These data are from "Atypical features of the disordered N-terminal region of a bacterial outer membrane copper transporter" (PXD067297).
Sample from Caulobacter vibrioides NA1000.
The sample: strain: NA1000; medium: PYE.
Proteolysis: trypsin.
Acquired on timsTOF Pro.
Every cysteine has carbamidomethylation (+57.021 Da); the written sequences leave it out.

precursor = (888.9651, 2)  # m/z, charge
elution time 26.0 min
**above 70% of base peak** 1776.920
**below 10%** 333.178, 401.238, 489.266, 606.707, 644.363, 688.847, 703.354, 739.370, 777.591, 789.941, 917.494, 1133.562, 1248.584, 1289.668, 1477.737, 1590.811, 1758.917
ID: VSITKDDTTIVDGVGEK (prob. 0.99)
Modified residues: none; Molecular formula: C75H129N19O30; Theoretical neutral mass: 1775.9153 Da; Error: +0.2 ppm; Share of listed intensity explained: 92%; Protein: Chaperonin GroEL (groEL, B8H163); Position in protein: 323-339; Residues the ladder does not order: V1-S2, D7-T8, T9-I10, V11-D12, G13-V14, G15-K17
Assigned peaks: 333.178 = y3, 401.238 = b4, 489.266 = y5, 644.363 = b6, 688.847 = y13(2+), 703.354 = y7, 739.370 = y14(2+), 917.494 = y9, 1133.562 = y11, 1248.584 = y12, 1477.737 = y14, 1590.811 = y15, 1776.920 = parent